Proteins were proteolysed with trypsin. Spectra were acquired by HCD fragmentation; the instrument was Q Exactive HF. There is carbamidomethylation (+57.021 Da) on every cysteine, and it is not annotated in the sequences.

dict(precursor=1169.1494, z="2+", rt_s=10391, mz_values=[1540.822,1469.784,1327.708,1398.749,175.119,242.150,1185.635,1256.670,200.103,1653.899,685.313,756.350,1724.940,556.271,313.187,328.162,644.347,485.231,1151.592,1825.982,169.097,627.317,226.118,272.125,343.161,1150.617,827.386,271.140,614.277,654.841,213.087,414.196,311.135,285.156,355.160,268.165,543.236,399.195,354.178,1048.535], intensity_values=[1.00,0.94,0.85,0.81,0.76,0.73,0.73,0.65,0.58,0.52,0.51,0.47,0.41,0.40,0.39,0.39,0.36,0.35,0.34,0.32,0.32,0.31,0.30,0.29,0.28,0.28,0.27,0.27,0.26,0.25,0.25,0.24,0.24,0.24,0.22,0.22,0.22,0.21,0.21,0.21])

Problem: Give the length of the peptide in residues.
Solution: 25 residues long.

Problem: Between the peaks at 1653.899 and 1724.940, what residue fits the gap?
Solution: Delta = 71.041; match: alanine (A) (residue mass 71.037).

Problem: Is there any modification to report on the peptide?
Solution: No, nothing to report.

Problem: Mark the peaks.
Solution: y17 1540.822, y16 1469.784, y14 1327.708, y15 1398.749, y1 175.119, b2 242.150, y12 1185.635, y13 1256.670, internal-QA 200.103, y18 1653.899, y19 1724.940, b3 313.187, internal-QAQ 328.162, y6 644.347, y20 1825.982, y6-NH3 627.317, internal-AQA 271.140, internal-AAAA 285.156

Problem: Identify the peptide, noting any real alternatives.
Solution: LQAQATALAAAAAGSNALVAAQQAR, 99%

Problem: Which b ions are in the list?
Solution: b2 and b3.

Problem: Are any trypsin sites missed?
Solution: Zero.

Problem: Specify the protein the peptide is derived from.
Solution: Uncharacterized protein (CHLRE_18g750047v5, A0A2K3CNK7), residues 4375 to 4399; the same sequence is also encoded elsewhere (other genes: 3).